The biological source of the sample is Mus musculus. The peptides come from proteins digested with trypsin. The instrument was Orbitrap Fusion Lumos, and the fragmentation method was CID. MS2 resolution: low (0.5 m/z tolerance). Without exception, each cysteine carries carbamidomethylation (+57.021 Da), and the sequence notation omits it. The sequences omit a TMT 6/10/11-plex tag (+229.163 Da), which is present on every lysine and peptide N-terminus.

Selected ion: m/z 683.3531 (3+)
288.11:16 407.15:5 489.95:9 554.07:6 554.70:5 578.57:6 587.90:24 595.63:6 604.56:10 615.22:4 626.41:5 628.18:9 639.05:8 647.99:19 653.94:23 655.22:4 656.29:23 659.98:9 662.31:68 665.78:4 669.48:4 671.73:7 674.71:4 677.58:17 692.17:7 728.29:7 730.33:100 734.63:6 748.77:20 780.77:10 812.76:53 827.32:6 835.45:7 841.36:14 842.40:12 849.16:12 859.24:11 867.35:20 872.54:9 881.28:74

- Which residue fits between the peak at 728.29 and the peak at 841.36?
  The difference is 113.07, which corresponds to leucine or isoleucine (L/I), residue mass 113.08.

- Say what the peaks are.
  288.11 -> y3, 407.15 -> y4-H2O, 489.95 -> b7 2+, 587.90 -> b13 3+, 604.56 -> y10 2+, 615.22 -> b4, 628.18 -> b9 2+, 653.94 -> b15 3+, 677.58 -> prec-H2O 3+, 728.29 -> b5, 748.77 -> b11 2+, 812.76 -> b12 2+, 841.36 -> b6, 881.28 -> b13 2+

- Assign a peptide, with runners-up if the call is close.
  DGNVLLHEM(+15.99)QIQHPTA (prob. 99%)

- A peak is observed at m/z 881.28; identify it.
  m/z 881.28 = b13 2+; the first 13 residues (DGNVLLHEMQIQH), charge 2+.

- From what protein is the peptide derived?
  T-complex protein 1 subunit zeta (Cct6a, P80317), residues 59 to 74 (not unique: other genes encoding it, 1).

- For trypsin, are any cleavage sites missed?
  None were missed.

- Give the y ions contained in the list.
  y3 and y10.